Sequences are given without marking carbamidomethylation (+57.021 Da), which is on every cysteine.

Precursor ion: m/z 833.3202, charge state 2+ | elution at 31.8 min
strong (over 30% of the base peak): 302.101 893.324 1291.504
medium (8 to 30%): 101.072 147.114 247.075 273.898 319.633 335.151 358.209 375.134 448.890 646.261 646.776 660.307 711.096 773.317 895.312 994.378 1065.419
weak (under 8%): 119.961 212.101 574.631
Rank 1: MDQPEATPGCEDCR, probability 90%
Modifications: only the fixed ones
Calculated monoisotopic mass: 1664.6229 Da
Intensity explained: 59%
Bonds covered: 6 of 13
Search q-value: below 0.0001
Residues the ladder does not order: M1-D2, P4-E5, P8-D12, C13-R14
Fragment annotation: 335.151 y(2), 893.324 y(7), 994.378 y(8), 1065.419 y(9), 1291.504 y(11), 646.261 y(11)++, 247.075 b(2), 375.134 b(3), 773.317 b(7), 101.072 Q immonium

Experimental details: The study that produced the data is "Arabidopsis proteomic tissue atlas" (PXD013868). Species of origin: Arabidopsis thaliana. Recorded for this sample: strain: Columbia-0; genotype: wild type. Proteolysis: trypsin. The instrument was Q Exactive HF, and the fragmentation method was HCD.